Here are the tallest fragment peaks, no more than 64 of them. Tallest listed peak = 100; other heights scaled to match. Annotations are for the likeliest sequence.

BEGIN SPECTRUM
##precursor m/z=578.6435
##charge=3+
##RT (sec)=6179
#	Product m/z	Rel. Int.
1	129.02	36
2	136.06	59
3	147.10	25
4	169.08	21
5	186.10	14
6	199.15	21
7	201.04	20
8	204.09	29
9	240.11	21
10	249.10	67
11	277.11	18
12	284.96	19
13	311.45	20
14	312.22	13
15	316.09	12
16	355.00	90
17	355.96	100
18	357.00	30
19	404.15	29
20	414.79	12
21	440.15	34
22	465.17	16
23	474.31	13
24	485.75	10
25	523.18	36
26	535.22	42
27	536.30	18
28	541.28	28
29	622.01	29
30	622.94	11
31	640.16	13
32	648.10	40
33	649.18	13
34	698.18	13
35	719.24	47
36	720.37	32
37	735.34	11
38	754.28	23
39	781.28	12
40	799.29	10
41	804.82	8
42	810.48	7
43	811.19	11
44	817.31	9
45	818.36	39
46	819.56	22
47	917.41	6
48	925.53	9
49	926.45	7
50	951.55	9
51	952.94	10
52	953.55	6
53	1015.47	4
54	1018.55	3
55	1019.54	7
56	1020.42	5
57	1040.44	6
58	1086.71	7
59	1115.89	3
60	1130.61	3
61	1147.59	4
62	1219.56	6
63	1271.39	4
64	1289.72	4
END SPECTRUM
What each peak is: y1-H2O at 129.02, Y immonium at 136.06, y1 at 147.10, y2-H2O at 186.10, y2 at 204.09, a2 at 249.10, b2 at 277.11, y3-NH3 at 316.09, y4 at 404.15, y5 at 535.22, y5 iso1 at 536.30, y6 at 648.10, y6 iso1 at 649.18, y7 at 719.24, b8-H2O at 799.29, y16++ at 811.19, b8 at 817.31, y8 at 818.36, y9 at 917.41, b10 at 1015.47, y10 at 1018.55, b11 at 1086.71, y11-NH3 at 1130.61, y11 at 1147.59, y13 at 1289.72
Candidates:
* LYPAAAETVVAIMAEGK | 99%
Mods: none
Calculated mass: 1732.9070 Da
Matched intensity: 42%
Source protein: Malignant T-cell-amplified sequence 1-B (mcts1-b, Q6NRJ7)
Residues: 123-139
Neutral mass: 1732.909 Da
Stretches of unproven order: P3-A4, A14-E15

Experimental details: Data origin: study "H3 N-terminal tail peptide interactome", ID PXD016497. The sample under study is from Xenopus laevis. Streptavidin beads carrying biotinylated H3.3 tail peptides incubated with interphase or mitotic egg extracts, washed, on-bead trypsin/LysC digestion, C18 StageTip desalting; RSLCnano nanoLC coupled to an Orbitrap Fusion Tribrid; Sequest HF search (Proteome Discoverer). The peptides come from proteins digested with trypsin. Which fragmentation method? HCD. Fragments were measured at unit resolution, so match them within 0.5 m/z.